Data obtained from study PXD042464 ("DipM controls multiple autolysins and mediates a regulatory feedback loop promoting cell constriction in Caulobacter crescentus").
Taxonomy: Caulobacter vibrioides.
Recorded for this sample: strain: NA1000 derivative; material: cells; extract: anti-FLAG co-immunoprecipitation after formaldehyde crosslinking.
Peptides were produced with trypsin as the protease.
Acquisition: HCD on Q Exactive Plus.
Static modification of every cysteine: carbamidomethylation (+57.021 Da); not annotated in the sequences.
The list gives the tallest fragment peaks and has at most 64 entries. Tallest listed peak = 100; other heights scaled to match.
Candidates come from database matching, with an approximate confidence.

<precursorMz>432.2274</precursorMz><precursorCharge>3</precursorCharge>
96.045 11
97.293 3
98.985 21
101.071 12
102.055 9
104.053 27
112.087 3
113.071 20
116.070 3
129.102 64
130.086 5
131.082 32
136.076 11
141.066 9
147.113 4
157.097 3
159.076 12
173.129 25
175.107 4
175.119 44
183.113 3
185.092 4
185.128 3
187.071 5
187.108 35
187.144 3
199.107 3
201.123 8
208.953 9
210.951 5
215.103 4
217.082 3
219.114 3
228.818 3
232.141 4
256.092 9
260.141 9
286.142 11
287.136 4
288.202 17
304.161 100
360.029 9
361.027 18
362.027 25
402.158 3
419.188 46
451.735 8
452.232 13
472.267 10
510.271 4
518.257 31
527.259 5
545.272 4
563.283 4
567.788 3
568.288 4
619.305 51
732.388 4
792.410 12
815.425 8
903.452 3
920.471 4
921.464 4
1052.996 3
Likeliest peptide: MKTTTLTVDER
Estimated probability: 98%
Modified residues: none
Chemical formula: C53H95N15O20S
Monoisotopic mass: 1293.6599 Da
Error: +0.4 ppm
Share of listed intensity explained: 41%
Bonds covered: 7 of 10
Protein match: chorismate mutase (CCNA_01173, A0A0H3C6N4)
Organism: Caulobacter vibrioides
Measured neutral mass: 1293.660 Da
Labelled peaks: y1 (175.12), y2 (304.16), y3 (419.19), y4 (518.26), y5 (619.31), y6 (732.39), b2 (260.14), b5 (563.28), y2-NH3 (287.14), y3-NH3 (402.16), y7-H2O (815.43), b5-H2O (545.27), immonium E (102.06), immonium M (104.05), immonium R-NH3 (112.09)